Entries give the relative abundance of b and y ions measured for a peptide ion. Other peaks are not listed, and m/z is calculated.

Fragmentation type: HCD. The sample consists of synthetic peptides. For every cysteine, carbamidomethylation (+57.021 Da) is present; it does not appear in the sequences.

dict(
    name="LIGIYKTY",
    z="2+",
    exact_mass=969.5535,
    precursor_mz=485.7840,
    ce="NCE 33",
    mz_array=[182.0812, 227.1754, 283.1288, 284.1969, 344.1892, 411.2238, 429.2420, 574.2871, 687.3712, 744.3926, 789.4869, 857.4767],
    intensity_array=[130, 559, 160, 390, 20, 729, 20, 529, 80, 999, 20, 110],
    annotation=["y1", "b2", "y2", "b3", "y5++", "y3", "y7++", "y4", "y5", "y6", "b7", "y7"]
)

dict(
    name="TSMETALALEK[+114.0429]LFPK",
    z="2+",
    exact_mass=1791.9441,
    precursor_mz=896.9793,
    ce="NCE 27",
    mz_array=[147.1128, 244.1656, 391.2340, 449.1701, 504.3181, 550.2177, 621.2549, 734.3389, 737.4192, 746.4559, 802.9395, 805.3760, 875.4985, 988.5826, 1047.5027, 1059.6198, 1172.7037, 1243.7408, 1344.7886, 1473.8312, 1549.7931],
    intensity_array=[90, 589, 480, 170, 110, 70, 170, 110, 80, 150, 110, 220, 420, 619, 120, 999, 649, 420, 360, 110, 180],
    annotation=["y1", "y2", "y3", "b4", "y4", "b5", "b6", "b7", "y12++", "y5", "y13++", "b8", "y6", "y7", "b10", "y8", "y9", "y10", "y11", "y12", "b13"]
)

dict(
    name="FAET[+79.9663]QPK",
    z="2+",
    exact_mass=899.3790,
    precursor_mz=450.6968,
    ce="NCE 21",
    mz_array=[147.1128, 219.1128, 244.1656, 341.6440, 348.1554, 372.2242, 377.1626, 529.1694, 553.2382, 657.2280, 682.2808, 753.3179],
    intensity_array=[40, 929, 210, 20, 110, 90, 100, 20, 100, 30, 999, 929],
    annotation=["y1", "b2", "y2", "y5++", "b3", "y3", "y6++", "b4", "y4", "b5", "y5", "y6"]
)

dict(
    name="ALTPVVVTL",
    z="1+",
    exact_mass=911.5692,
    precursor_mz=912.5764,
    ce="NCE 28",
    mz_array=[185.1284, 233.1496, 286.1761, 332.2180, 431.2864, 482.2973, 530.3548, 581.3657, 627.4076, 680.4341, 728.4553, 781.4818],
    intensity_array=[60, 150, 210, 40, 80, 500, 10, 999, 929, 659, 130, 200],
    annotation=["b2", "y2", "b3", "y3", "y4", "b5", "y5", "b6", "y6", "b7", "y7", "b8"]
)

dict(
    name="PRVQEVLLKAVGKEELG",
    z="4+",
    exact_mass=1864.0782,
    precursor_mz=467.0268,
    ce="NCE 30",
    mz_array=[189.1234, 241.1477, 254.1611, 305.6690, 353.2296, 355.2032, 378.9046, 411.7452, 465.7664, 481.2881, 522.3084, 532.3348, 559.6613, 567.8533, 575.3035, 578.8505, 590.0157, 610.3307, 628.3846, 632.3250, 645.8983, 709.3992, 709.9457, 731.3934, 802.4305, 822.4832, 930.5255, 935.5673],
    intensity_array=[250, 208, 264, 611, 69, 278, 83, 125, 291, 291, 166, 69, 125, 166, 69, 291, 97, 999, 180, 444, 83, 361, 83, 236, 319, 347, 111, 264],
    annotation=["y2", "b4++", "b2", "b5++", "b3", "b6++", "b10+++", "b7++", "y9++", "b4", "y10++", "b9++", "b15+++", "b10++", "y5", "y11++", "y16+++", "b5", "y12++", "y6", "b12++", "b6", "b13++", "y7", "y8", "b7", "y9", "b8"]
)

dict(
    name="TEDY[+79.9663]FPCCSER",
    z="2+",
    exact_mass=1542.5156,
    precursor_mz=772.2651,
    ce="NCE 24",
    mz_array=[175.1190, 231.0975, 346.1245, 391.1936, 404.6575, 478.1917, 551.2242, 589.1542, 657.2200, 711.2549, 736.2225, 808.3076, 955.3760, 1198.4058, 1313.4326],
    intensity_array=[50, 140, 130, 60, 20, 20, 50, 330, 70, 50, 240, 999, 330, 80, 200],
    annotation=["y1", "b2", "b3", "y3", "y6++", "y7++", "y4", "b4", "y9++", "y5", "b5", "y6", "y7", "y8", "y9"]
)

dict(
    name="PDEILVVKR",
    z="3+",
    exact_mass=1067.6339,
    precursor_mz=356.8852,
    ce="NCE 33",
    mz_array=[175.1190, 213.0870, 303.2139, 342.1296, 402.2823, 455.2137, 501.3507, 568.2977, 614.4348, 727.5189],
    intensity_array=[849, 390, 350, 999, 969, 519, 709, 50, 500, 160],
    annotation=["y1", "b2", "y2", "b3", "y3", "b4", "y4", "b5", "y5", "y6"]
)